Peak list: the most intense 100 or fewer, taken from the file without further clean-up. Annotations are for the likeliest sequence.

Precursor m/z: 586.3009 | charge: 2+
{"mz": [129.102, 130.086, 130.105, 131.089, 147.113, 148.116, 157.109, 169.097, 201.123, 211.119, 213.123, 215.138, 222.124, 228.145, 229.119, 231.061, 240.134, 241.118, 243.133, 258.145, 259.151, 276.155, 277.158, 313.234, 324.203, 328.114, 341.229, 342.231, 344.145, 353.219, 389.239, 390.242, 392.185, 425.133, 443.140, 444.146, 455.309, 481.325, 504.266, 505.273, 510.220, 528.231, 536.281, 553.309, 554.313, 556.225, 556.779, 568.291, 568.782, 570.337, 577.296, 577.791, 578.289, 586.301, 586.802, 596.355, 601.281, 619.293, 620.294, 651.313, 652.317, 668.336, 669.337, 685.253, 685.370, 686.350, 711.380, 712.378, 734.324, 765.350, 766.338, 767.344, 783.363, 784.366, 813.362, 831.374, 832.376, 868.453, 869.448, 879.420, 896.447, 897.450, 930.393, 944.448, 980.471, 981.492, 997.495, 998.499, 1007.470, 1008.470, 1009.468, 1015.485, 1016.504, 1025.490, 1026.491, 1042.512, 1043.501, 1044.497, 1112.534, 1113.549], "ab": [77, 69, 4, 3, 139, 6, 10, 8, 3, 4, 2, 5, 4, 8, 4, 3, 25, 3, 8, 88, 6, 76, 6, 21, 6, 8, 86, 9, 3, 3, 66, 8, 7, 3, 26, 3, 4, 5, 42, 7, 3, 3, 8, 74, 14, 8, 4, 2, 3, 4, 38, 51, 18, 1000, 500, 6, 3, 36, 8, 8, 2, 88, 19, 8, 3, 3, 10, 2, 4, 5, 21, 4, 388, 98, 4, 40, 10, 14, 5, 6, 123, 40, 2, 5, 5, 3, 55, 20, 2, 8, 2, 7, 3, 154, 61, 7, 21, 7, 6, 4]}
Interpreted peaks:
y1-H2O	129.102
y1-NH3	130.086
y1-H2O iso1	130.105
y1-NH3 iso1	131.089
y1	147.113
y1 iso1	148.116
internal-DL-CO	201.123
b2-NH3	211.119
internal-LE-CO	215.138
b2	228.145
internal-DL	229.119
internal-DD	231.061
internal-LE	243.133
y2-H2O	258.145
y2-H2O iso1	259.151
y2	276.155
y2 iso1	277.158
a3	313.234
b3-NH3	324.203
internal-PDD	328.114
b3	341.229
b3 iso1	342.231
internal-DDL	344.145
y3	389.239
y3 iso1	390.242
b7^2+	392.185
internal-PDDD	443.140
internal-PDDD iso1	444.146
y4	504.266
y4 iso1	505.273
b5-NH3	536.281
b5	553.309
b5 iso1	554.313
internal-PDDDL	556.225
precursor-H2O^2+	577.296
precursor-NH3^2+	577.791
precursor-NH3^2+ iso1	578.289
precursor^2+	586.301
precursor^2+ iso1	586.802
y5-H2O	601.281
y5	619.293
y5 iso1	620.294
b6-NH3	651.313
b6-NH3 iso1	652.317
b6	668.336
b6 iso1	669.337
y6	734.324
b7-H2O	765.350
b7-NH3	766.338
b7-NH3 iso1	767.344
b7	783.363
b7 iso1	784.366
y7-H2O	813.362
y7	831.374
y7 iso1	832.376
a8	868.453
b8-NH3	879.420
b8	896.447
b8 iso1	897.450
y8	944.448
a9	997.495
a9 iso1	998.499
b9-H2O	1007.470
b9-NH3	1008.470
b9-NH3 iso1	1009.468
y9	1015.485
b9	1025.490
b9 iso1	1026.491
Leading candidate: RAIPDDDLEK - 0.99
Mods: none | Elemental formula: C49H82N14O19 | Error: -0.7 ppm | Intensity explained: 95% | Cleavages seen: 9 of 9 | Precursor neutral mass: 1170.587 Da | Order not fixed by the main ion series: none

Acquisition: Sample conditions: run type: standard. Precursors were fragmented using HCD. Origin: chemical peptide synthesis.